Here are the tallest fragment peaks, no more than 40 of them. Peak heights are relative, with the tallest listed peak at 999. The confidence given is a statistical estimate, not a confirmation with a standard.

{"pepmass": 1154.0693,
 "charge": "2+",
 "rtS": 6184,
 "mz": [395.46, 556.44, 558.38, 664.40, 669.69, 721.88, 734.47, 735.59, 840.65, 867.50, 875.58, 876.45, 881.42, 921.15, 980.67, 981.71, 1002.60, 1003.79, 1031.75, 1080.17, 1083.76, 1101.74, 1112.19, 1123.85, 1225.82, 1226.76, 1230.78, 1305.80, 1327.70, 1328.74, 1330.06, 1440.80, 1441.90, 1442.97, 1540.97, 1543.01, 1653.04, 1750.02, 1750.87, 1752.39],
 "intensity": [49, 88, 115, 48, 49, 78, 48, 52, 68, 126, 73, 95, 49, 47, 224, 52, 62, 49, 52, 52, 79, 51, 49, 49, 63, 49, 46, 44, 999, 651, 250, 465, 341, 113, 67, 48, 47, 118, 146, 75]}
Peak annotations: b5 = 558.38; y12^2+ = 664.40; b8 = 867.50; y16^2+ = 875.58; b9 = 980.67; b9 13C = 981.71; y9 = 1002.60; y9 13C = 1003.79; y10 = 1101.74; y11 = 1230.78; b12 = 1305.80; y12 = 1327.70; y12 13C = 1328.74; y13 = 1440.80; y13 13C = 1441.90; y15 = 1653.04; y16 = 1750.02; y16 13C = 1750.87
Ranked matches:
#1 MDPDVPLVIPEVNPEAMADVR [0.90]
Theoretical neutral mass: 2306.1287 Da
Precursor error: -2.0 ppm
Share of listed intensity explained: 70%
Bond coverage: 7 of 20
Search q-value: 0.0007
Neutral mass: 2306.124 Da
Stretches of unproven order: M1-V5, L7-V8, N13-R21

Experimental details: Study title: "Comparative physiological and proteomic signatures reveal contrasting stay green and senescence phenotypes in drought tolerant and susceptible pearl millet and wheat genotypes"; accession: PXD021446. Species in the dataset: Triticum aestivum and [Pennisetum] glaucum subsp. monodii. Conditions of this sample: extract: total protein, SDS-PAGE pre-fractionated, in-gel tryptic digest. Digestion of the proteins employed trypsin. Setup: LTQ Orbitrap Elite, CID. Fragments were measured at unit resolution, so match them within 0.5 m/z.